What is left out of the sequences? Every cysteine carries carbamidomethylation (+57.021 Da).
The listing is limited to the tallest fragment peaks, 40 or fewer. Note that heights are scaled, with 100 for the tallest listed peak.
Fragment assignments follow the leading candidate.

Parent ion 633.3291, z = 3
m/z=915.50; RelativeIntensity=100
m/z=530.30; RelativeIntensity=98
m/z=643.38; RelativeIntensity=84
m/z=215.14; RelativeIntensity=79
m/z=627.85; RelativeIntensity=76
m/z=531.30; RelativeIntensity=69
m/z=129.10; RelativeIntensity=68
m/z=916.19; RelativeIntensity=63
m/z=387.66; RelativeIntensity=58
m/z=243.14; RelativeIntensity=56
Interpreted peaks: 530.30 = y4, 915.50 = y8, 627.85 = y10^2 +PK[+114.0429], 243.14 = b2 +LE, 215.14 = a2
Suggested sequence: LEADQSPK[+114.0429]NSAILQNR [fairly high, 90%]
Mods: a diglycine remnant of ubiquitin on K8
Calculated monoisotopic mass: 1896.9654 Da
Precursor mass error: +0.1 ppm
Cleavages seen: 4 of 15
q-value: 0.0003
Protein: Centromere protein F (CENPF, P49454)
Stretches of unproven order: L1-E2, A3-S6, P7-K8, N9-I12, L13-R16

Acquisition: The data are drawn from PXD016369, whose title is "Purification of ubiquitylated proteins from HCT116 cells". Species: Homo sapiens. Experimental condition: strain: HCT116; material: cells; health: colon carcinoma; treatment: untreated; dose: 0 M; time: 0 min; extract: di-Gly peptide enrichment of TUBE-captured ubiquitylated proteins. Protein cleavage by trypsin. Recorded on Q Exactive.